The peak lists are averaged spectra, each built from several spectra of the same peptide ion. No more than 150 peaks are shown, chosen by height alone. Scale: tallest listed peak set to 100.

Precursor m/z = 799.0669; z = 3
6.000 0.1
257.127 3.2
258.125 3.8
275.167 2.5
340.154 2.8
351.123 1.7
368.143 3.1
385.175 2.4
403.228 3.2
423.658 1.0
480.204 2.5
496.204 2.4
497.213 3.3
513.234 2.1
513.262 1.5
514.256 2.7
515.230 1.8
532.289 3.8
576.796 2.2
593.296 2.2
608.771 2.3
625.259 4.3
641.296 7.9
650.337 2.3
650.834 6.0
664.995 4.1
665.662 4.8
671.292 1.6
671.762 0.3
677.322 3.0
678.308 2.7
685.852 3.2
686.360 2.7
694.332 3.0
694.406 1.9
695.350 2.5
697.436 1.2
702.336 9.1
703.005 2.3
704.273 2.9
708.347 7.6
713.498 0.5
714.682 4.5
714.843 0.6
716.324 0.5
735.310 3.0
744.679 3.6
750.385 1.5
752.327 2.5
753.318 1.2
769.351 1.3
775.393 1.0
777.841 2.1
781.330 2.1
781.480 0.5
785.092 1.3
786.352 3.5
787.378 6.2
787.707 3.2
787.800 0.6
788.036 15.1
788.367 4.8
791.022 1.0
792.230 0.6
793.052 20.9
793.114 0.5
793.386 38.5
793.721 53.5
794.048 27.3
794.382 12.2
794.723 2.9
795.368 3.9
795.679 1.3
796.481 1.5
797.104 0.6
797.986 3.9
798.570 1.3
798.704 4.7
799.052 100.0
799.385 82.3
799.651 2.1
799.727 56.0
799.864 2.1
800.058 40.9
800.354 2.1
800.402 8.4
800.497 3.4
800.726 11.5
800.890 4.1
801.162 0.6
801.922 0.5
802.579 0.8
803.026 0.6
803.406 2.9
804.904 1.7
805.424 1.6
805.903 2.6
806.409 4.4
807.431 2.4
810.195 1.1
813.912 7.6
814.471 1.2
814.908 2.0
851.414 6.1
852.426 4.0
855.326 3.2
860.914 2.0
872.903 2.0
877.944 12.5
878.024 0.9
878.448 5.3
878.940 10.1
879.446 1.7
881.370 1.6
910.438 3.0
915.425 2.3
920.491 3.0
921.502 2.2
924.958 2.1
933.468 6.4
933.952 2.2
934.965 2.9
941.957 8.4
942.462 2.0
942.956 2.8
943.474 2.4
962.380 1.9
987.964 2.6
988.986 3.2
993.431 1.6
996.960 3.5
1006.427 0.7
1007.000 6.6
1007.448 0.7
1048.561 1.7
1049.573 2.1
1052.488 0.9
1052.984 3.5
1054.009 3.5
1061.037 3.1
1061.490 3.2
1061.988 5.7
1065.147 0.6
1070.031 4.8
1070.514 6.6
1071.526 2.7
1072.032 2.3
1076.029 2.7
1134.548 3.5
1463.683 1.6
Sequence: QQQQQQQQAHNQLIYQQQK
Chance of being right: 99%
Elemental formula: C100H159N35O34 | Monoisotopic mass: 2394.1789 Da | Share of listed intensity explained: 68% | Backbone bonds with an ion: 13 of 18
Peaks accounted for:
b2: 257.13
y2: 275.17
b3-NH3: 368.14
b3: 385.18
y3: 403.23
b4-NH3: 496.20
b4: 513.23
y4-NH3: 514.26
b10-NH3 2+: 608.77
b5: 641.30
y10 2+: 650.34
y5-NH3: 677.32
y11 2+: 685.85
y11 2+ 13C: 686.36
y5: 694.33
b6-NH3: 752.33
b6-NH3 13C: 753.32
b6: 769.35
b13-NH3 2+: 786.35
prec-H2O 3+: 793.05
prec-NH3 3+: 793.39
prec-NH3 3+ 13C: 793.72
prec-NH3 3+ 13C2: 794.05
prec-NH3 3+ 13C3: 794.38
prec 3+: 799.05
prec 3+ 13C: 799.39
prec 3+ 13C2: 799.73
prec 3+ 13C3: 800.06
y13-NH3 2+: 805.42
y6: 807.43
y13 2+: 813.91
b14 2+: 851.41
y14 2+: 877.94
y14 2+ 13C: 878.45
y14 2+ 13C2: 878.94
y14 2+ 13C3: 879.45
y7: 920.49
y7 13C: 921.50
y15-NH3 2+: 933.47
y15 2+: 941.96
y15 2+ 13C: 942.46
y15 2+ 13C2: 942.96
b16-H2O 2+: 987.96
b16 2+: 996.96
b8-H2O: 1007.45
y8: 1048.56
y8 13C: 1049.57
b17-NH3 2+: 1052.49
b17 2+: 1061.04
y17-NH3 2+: 1061.49
y17-NH3 2+ 13C: 1061.99
y17 2+: 1070.03

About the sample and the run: Sample organism: Zea mays. For these spectra the fragmentation method was CID.